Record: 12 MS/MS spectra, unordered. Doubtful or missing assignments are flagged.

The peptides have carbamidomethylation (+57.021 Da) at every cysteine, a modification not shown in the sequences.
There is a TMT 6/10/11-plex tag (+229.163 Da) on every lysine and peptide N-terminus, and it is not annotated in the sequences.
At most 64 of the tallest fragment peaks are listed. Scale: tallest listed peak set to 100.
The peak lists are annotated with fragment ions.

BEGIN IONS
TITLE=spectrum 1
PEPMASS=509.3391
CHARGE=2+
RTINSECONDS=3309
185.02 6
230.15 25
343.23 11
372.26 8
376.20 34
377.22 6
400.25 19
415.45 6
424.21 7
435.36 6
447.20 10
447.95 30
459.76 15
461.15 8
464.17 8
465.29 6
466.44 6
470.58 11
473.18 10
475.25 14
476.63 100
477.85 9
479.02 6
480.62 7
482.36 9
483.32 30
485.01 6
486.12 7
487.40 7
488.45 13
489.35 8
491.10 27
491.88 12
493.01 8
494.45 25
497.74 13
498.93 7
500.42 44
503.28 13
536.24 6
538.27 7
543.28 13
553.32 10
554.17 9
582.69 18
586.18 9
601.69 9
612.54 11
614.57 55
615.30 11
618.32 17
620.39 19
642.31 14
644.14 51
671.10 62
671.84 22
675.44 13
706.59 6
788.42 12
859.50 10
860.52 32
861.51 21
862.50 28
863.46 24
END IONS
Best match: no peptide assigned

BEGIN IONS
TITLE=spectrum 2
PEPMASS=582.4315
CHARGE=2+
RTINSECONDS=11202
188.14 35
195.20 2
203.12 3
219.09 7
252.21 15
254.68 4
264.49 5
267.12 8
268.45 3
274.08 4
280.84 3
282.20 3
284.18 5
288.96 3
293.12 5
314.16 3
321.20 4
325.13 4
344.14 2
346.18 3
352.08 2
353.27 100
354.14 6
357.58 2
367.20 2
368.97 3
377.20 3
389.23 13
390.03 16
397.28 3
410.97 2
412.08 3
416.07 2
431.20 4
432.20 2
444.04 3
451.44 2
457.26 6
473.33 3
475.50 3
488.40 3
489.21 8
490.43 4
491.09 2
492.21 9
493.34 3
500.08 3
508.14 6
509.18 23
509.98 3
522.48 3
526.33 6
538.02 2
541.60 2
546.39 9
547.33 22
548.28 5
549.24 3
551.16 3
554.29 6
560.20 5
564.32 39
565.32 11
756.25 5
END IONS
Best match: not identified

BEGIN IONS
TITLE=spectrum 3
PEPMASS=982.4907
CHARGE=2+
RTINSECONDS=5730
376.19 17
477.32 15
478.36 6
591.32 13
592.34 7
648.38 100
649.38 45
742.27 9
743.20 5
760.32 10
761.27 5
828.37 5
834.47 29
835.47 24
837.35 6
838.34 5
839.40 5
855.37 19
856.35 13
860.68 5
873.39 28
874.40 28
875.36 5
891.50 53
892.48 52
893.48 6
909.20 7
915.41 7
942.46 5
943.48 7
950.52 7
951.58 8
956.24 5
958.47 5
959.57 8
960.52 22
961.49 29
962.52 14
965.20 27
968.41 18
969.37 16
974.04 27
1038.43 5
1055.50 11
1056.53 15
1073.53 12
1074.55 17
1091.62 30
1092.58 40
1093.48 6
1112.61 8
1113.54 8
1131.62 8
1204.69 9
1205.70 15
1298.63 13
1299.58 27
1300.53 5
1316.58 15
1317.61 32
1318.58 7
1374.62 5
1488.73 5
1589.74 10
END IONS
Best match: unknown

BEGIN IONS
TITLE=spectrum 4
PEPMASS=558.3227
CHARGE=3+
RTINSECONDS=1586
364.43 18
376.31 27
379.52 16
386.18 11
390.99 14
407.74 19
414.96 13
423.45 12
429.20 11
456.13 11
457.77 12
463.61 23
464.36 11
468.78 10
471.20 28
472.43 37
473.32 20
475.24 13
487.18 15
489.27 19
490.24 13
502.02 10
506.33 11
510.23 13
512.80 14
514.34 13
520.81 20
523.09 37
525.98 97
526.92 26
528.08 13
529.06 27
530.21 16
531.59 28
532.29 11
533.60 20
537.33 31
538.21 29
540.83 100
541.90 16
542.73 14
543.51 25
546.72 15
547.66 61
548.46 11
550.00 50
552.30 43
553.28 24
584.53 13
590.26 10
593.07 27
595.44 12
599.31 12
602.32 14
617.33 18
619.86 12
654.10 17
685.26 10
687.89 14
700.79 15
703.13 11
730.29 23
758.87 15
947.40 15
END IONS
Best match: not identified

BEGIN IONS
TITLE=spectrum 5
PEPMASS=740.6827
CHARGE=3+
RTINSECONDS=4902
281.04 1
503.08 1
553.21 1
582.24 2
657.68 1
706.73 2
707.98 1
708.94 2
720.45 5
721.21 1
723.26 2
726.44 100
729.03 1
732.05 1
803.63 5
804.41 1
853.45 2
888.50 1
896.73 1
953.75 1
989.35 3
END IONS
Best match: unidentified

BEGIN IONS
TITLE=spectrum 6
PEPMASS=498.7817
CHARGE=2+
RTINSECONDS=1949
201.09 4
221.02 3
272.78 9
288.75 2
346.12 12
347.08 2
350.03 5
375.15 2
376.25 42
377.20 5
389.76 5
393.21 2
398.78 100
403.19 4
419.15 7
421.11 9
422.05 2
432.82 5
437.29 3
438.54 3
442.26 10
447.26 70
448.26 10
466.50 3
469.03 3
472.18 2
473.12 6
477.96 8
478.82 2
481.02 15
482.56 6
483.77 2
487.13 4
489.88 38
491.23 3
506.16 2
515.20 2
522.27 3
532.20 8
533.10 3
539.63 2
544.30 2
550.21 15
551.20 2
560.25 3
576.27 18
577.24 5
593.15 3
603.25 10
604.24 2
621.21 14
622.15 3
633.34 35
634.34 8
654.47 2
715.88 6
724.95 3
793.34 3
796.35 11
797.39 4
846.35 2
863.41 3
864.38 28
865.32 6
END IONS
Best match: no reliable match

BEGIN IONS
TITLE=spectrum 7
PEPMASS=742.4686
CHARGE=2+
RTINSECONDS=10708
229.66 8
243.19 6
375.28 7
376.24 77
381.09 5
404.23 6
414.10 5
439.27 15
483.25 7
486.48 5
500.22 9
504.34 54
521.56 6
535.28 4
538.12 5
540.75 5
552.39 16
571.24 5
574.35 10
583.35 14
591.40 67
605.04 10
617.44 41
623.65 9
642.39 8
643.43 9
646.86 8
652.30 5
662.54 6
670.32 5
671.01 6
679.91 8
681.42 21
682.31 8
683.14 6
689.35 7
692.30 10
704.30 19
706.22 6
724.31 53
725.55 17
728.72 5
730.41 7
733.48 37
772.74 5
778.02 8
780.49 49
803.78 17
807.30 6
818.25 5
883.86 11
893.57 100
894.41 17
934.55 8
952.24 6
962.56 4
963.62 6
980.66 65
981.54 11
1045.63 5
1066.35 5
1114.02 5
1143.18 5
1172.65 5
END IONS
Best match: no confident match

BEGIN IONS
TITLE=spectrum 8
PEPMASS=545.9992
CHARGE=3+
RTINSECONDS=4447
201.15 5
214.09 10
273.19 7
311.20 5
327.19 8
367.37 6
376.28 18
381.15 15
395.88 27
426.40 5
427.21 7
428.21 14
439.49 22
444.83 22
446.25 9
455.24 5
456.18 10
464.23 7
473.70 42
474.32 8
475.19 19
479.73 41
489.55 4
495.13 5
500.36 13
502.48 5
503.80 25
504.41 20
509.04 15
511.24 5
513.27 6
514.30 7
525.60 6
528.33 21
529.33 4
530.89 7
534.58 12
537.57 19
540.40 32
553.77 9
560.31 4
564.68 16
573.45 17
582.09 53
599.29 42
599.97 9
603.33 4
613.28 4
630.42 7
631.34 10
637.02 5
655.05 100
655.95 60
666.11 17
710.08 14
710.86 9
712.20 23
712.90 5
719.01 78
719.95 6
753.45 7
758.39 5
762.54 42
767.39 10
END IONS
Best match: no reliable match

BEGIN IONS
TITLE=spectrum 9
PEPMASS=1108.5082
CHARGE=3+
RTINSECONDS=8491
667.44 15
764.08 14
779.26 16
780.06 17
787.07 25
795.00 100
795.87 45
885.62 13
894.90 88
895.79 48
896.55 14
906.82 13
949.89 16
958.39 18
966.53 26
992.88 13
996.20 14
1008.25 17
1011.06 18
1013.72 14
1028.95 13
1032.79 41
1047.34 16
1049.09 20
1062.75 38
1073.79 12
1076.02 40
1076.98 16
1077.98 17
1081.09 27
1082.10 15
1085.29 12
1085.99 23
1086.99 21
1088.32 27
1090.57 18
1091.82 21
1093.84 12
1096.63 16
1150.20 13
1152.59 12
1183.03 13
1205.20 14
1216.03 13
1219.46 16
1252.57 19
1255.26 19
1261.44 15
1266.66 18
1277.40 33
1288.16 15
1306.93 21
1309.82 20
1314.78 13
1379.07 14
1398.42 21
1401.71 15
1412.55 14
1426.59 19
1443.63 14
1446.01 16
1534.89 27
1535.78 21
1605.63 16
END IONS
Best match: no reliable match

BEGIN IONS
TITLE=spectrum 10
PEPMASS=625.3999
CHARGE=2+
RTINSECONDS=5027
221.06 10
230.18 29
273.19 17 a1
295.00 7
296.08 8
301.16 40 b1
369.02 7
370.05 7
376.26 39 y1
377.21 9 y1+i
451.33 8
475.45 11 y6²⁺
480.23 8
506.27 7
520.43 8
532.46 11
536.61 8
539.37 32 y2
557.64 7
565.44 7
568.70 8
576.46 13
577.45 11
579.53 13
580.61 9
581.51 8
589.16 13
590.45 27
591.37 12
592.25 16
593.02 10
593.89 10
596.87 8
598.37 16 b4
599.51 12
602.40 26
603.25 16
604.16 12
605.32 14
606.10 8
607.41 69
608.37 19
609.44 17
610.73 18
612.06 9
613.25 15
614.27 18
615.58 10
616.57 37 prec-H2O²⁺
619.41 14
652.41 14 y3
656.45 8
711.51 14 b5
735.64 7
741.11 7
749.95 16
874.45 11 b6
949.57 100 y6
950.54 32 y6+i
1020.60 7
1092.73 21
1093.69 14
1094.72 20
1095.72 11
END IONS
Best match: APSLLYK, probability 0.30; or something unlisted, probability 0.70

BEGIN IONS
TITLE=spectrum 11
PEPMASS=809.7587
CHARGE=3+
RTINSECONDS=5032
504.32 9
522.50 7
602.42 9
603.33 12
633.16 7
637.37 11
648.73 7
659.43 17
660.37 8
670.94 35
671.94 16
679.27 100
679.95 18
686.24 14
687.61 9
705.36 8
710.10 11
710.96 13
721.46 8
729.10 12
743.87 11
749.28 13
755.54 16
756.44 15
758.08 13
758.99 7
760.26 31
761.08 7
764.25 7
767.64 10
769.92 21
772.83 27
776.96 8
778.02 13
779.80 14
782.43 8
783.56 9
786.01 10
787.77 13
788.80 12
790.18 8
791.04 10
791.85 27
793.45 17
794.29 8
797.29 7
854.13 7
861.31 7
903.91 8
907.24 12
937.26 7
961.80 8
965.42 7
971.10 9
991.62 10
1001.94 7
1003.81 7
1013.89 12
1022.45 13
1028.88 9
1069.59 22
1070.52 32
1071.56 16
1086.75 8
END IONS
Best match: unidentified

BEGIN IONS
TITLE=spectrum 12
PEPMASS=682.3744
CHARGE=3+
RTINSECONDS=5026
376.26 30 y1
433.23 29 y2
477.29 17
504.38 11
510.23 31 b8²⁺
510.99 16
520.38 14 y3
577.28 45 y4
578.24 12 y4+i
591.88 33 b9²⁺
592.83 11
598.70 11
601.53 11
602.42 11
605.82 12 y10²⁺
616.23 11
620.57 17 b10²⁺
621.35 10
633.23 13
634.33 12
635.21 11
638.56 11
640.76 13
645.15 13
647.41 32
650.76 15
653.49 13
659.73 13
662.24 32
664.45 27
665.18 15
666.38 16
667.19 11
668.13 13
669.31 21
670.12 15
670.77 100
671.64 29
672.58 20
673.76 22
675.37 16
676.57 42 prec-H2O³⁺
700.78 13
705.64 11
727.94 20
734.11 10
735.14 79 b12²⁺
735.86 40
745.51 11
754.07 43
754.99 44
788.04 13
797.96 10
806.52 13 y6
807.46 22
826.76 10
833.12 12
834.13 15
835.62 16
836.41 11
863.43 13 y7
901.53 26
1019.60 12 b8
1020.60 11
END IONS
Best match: GYNATVLAYGQTGSGK, probability 0.95
Modifications: only the fixed ones
Precursor mass error: +0.9 ppm
Residues the ladder does not order: G1-V6, L7-A8, Q11-T12

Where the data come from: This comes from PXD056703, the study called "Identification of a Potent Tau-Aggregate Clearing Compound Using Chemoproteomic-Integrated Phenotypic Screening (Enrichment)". Origin (species): Homo sapiens. Chemoproteomic target identification for a tau-aggregate clearing compound: SH-SY5Y cells were treated with photoaffinity/alkyne probe compounds with or without excess competitor compound, and probe-labelled proteins were enriched and quantified by TMT multiplexing. The study aims to find the protein targets (e.g. ER thioredoxin-domain proteins) that mediate tau aggregate clearance. Sample conditions: strain: SH-SY5Y; material: cell lysate; extract: streptavidin enrichment of probe-labelled proteins. Enzyme: trypsin. Spectra were acquired by CID fragmentation; the instrument was Orbitrap Fusion Lumos. Expect fragment mass errors of up to 0.5 m/z.